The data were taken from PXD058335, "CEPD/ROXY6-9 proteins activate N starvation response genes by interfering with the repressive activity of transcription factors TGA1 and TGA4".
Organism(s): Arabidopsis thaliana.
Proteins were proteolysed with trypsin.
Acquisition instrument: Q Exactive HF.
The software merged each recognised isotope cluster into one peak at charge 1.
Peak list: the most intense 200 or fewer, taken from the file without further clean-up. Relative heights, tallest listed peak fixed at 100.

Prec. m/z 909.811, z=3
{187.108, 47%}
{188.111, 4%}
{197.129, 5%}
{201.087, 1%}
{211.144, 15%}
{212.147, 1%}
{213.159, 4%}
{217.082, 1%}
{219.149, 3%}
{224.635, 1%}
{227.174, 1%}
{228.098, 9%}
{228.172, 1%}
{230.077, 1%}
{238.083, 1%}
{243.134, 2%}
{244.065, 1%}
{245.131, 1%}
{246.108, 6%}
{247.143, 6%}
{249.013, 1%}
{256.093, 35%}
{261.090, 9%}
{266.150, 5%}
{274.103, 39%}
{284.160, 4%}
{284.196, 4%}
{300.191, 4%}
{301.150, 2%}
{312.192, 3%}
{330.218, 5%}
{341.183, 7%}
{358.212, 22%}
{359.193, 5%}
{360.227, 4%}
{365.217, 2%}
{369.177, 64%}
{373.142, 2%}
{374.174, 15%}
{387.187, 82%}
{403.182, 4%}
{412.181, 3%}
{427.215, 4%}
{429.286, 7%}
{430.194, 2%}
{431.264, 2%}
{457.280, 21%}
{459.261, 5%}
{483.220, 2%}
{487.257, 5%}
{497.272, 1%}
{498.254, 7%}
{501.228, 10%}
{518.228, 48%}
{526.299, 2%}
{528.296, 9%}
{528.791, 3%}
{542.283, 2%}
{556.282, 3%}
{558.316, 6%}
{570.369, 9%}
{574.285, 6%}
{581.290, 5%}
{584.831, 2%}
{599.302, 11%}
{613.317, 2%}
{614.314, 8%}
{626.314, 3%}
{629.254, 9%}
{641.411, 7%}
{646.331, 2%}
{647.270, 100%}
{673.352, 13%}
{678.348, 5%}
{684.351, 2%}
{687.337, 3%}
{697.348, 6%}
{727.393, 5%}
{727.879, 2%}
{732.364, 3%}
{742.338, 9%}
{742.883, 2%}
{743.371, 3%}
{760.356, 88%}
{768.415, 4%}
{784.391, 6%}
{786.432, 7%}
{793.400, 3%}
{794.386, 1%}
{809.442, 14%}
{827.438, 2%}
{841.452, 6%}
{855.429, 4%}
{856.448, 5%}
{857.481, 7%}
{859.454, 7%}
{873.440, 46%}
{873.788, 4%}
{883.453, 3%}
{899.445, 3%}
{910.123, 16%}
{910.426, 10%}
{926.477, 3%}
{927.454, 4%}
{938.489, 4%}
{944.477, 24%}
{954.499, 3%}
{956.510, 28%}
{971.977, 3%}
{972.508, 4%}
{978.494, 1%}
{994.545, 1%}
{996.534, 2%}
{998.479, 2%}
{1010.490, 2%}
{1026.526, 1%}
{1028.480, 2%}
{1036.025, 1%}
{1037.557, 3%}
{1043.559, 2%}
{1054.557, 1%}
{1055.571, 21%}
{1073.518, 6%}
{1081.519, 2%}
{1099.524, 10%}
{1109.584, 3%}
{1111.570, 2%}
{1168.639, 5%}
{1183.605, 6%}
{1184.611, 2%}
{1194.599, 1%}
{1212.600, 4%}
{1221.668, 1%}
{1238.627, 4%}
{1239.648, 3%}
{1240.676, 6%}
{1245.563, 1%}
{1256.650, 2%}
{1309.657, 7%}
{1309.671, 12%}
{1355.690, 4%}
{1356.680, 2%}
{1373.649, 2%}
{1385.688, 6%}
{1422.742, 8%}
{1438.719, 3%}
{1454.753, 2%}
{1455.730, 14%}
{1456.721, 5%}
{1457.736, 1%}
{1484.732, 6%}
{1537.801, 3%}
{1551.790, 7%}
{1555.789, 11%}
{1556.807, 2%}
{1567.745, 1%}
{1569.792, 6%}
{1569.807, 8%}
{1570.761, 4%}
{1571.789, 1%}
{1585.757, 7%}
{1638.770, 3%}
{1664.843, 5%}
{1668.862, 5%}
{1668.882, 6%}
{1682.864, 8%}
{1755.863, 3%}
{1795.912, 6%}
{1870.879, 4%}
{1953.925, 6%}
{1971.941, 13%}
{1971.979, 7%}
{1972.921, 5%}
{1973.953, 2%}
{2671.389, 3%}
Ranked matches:
1. [Formyl]-SGTIMELLAEDGKPVSVDTPLFVIAP	0.90
Modified residues: formylation on the N-terminus | Formula: C123H199N27O40S | Calculated mass: 2726.4088 Da | Share of listed intensity explained: 60% | Measured neutral mass: 2726.411 Da | Residues the ladder does not order: S1-T3, D11-G12, P14-V15, S16-T19, P20-V23, A25-P26
Explained peaks: 187.108 y2+ | 300.191 y3+ | 274.103 b3+ | 387.187 b4+ | 518.228 b5+ | 647.270 b6+ | 760.356 b7+ | 873.440 b8+ | 944.477 b9+ | 1073.518 b10+ | 1245.563 b12+ | 1373.649 b13+ | 687.337 b13++ | 1569.792 b15+ | 1971.941 b19+ | 256.093 b3-H2O+ | 369.177 b4-H2O+ | 629.254 b6-H2O+ | 742.338 b7-H2O+ | 855.429 b8-H2O+ | 927.454 b18-NH3++ | 246.108 a3+ | 359.193 a4+ | 732.364 a7+ | 197.129 internal PV | 201.087 internal AE | 211.144 internal PL | 213.159 internal VI | 217.082 internal DT | 219.149 internal FV-CO | 227.174 internal LL | 243.134 internal EL | 245.131 internal IM | 247.143 internal FV | 261.090 internal ME | 266.150 internal PVS-H2O | 284.160 internal PVS | 284.196 internal VIA | 301.150 internal DGK | 312.192 internal TPL | 358.212 internal PLF | 360.227 internal LFV | 374.174 internal IME | 403.182 internal SVDT | 430.194 internal EDGK | 431.264 internal FVIA | 457.280 internal PLFV | 459.261 internal TPLF | 487.257 internal IMEL | 498.254 internal PVSVD | 570.369 internal PLFVI | 599.302 internal PVSVDT | 188.111 y2+ M+1 | 212.147 internal PL M+1